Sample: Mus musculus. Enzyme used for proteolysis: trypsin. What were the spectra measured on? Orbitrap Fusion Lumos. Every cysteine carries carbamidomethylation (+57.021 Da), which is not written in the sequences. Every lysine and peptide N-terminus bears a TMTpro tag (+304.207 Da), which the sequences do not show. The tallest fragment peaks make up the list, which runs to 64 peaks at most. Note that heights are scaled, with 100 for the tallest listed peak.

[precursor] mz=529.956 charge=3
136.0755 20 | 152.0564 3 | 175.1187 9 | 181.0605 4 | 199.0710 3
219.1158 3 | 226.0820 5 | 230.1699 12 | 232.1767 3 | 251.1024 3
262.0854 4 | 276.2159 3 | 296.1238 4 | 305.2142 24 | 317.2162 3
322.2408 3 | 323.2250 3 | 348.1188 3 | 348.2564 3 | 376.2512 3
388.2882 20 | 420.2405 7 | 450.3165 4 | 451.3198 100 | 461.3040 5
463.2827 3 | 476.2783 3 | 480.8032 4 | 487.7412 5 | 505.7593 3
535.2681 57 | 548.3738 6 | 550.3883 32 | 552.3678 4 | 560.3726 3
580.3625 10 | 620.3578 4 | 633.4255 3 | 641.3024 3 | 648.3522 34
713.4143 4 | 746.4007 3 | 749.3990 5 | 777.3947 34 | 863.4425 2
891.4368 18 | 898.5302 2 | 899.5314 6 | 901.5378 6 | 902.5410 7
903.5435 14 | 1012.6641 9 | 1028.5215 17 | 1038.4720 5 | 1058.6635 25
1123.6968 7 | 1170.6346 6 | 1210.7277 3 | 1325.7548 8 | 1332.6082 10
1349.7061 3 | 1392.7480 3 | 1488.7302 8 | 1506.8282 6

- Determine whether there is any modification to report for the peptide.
  Yes, the peptide has oxidation on M6.

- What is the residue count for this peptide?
  8 residues in total.

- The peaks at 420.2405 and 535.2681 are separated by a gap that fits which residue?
  Delta = 115.0276; match: aspartate (D) (residue mass 115.0269).

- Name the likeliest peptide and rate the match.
  DDIENM(+15.99)VK (99%)

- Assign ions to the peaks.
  {"451.3198": "y1", "535.2681": "b2", "777.3947": "b4", "648.3522": "b3", "550.3883": "y2", "305.2142": "tag ion", "891.4368": "b5", "420.2405": "b1", "1038.4720": "b6", "749.3990": "a4", "620.3578": "a3", "262.0854": "internal NM(+15.99)", "633.4255": "y3-CH4SO", "863.4425": "a5"}

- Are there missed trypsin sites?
  The peptide contains none.

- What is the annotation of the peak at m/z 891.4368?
  Peak at m/z 891.4368, assigned b5: the first 5 residues (DDIEN), charge 1+.

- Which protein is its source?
  Stress-70 protein, mitochondrial (Hspa9, P38647), residues 556 to 563.